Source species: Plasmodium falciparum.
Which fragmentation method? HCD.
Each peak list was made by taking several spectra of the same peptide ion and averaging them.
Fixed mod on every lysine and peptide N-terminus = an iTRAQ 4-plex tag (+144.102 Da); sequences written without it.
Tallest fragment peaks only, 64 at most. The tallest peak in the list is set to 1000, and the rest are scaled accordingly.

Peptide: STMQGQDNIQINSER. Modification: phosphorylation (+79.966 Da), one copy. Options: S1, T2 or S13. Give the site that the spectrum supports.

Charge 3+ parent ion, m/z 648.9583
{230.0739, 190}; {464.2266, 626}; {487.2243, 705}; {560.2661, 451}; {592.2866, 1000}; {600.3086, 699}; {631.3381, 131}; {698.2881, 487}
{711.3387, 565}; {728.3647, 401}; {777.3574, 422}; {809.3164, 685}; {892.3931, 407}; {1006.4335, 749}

The modification resides on S13; written in full, STMQGQDNIQINS(+79.97)ER. For b3 at 464.2266, b4 at 592.2866 and b8 at 1006.4335, S13 gives a match and placement on T2 gives none. The assignment to S13 agrees with b3 at 464.2266, b4 at 592.2866 and b8 at 1006.4335, while the assignment to S1 does not.

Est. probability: 99%
Annotated peaks:
698.29	y5
464.23	b3
592.29	b4
777.36	b6
892.39	b7
1006.43	b8
487.22	y4-H3PO4
600.31	y5-H3PO4
728.36	y6-H3PO4
809.32	y6-NH3
230.07	internal DN